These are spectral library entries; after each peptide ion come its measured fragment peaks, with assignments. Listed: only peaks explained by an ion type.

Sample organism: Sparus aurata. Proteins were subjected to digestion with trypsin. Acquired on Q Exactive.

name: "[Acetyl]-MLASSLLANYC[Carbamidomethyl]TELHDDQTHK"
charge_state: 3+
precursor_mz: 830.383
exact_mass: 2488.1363
x: [185.127, 186.086, 201.122, 287.140, 299.169, 358.176, 514.229, 627.311, 628.301, 743.324, 773.826, 866.366, 880.383, 922.907, 979.449, 993.467, 1066.481, 1223.556, 1383.583, 1660.687]
y: [146, 532, 138, 1000, 243, 632, 169, 176, 150, 180, 137, 370, 304, 303, 169, 187, 145, 169, 201, 117]
ion: ["int(LA)", "int(AN)", "int(SL)", "b2+", "int(LAN)", "b3+", "b5-H2O+", "b6-H2O+", "y5+", "y6+", "y12++", "y14++", "y7+", "y15++", "y16++", "y8+", "y18++", "y10+", "y11+", "y13+"]
Estimated probability: 99%

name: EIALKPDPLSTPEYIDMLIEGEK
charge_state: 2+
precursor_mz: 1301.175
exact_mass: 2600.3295
x: [215.139, 242.186, 243.134, 296.161, 314.171, 333.177, 399.261, 409.243, 427.256, 444.210, 462.219, 575.303, 618.278, 688.389, 767.428, 819.432, 891.965, 934.455, 1088.047, 1147.640, 1165.648, 1292.162, 1436.692, 1537.734, 1624.780, 1834.921, 2046.997]
y: [200, 250, 306, 334, 1000, 179, 144, 53, 209, 91, 193, 137, 72, 70, 249, 216, 58, 102, 162, 71, 93, 252, 368, 105, 100, 520, 754]
ion: ["a2+", "int(LK)", "b2+", "b3-H2O+", "b3+", "y3+", "a4+", "b4-H2O+", "b4+", "y4-H2O+", "y4+", "y5+", "int(PEYID)", "y6+", "b7+", "y7+", "b16++", "y8+", "y19++", "b11-H2O+", "b11+", "parent-H2O++", "y12+", "y13+", "y14+", "y16+", "y18+"]
Estimated probability: 99%